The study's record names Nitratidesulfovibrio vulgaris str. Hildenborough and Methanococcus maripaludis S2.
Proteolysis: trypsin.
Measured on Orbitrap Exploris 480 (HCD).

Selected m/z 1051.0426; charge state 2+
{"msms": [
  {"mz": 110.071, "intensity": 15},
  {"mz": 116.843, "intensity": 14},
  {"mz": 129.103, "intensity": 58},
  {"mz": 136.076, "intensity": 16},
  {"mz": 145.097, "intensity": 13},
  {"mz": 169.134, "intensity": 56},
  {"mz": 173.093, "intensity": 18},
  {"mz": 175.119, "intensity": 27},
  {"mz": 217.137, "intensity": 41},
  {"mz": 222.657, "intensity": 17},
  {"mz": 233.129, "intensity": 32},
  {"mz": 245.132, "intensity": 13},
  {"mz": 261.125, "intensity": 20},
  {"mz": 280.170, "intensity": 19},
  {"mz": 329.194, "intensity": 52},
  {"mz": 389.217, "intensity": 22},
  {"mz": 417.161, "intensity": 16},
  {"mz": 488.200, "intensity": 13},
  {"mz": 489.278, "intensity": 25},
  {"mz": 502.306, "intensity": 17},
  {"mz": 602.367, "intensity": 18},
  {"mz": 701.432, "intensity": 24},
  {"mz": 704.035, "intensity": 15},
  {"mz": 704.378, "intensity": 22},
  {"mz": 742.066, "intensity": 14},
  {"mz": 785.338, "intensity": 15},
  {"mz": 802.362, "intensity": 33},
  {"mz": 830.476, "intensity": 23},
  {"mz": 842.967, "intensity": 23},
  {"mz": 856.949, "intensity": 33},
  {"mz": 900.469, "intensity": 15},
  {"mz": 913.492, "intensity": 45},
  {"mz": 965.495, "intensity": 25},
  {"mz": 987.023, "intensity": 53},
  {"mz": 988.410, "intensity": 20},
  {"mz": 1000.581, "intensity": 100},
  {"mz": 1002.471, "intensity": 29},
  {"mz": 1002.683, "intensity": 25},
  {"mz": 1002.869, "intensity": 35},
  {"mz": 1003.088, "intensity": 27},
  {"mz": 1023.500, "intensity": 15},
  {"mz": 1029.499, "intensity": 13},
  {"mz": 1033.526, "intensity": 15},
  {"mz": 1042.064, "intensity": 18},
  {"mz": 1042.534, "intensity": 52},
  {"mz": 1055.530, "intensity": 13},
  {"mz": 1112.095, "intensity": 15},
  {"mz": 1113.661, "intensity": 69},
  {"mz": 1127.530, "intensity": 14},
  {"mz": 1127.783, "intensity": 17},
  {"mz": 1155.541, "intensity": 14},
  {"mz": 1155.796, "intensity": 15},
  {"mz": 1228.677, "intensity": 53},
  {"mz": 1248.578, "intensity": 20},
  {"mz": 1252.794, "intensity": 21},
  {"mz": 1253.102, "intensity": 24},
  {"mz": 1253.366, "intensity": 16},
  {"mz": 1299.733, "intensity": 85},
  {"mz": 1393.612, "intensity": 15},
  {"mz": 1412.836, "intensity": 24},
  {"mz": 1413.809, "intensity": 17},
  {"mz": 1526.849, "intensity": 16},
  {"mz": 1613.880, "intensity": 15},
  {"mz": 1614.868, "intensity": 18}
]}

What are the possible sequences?
TAEDASNLADIGLEVIREGK
Chance of being right: 0.99

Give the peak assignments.
y1-H2O	129.103
a2	145.097
b2	173.093
b4	417.161
b5	488.200
y4	489.278
y5	602.367
y6	701.432
b8-NH3	785.338
b8	802.362
y7	830.476
y16++	842.967
y17++	900.469
b10	988.410
y9	1000.581
parent-NH3++	1042.534
y10	1113.661
y11	1228.677
y12	1299.733
y13	1412.836
y14	1526.849
y15	1613.880

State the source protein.
GTP cyclohydrolase III (gch3, Q6M066, Methanococcus maripaludis), residues 221 to 240.

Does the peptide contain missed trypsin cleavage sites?
1 missed: after R17.

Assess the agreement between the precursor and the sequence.
The theoretical m/z is 1051.0422, which gives an error of +0.4 ppm.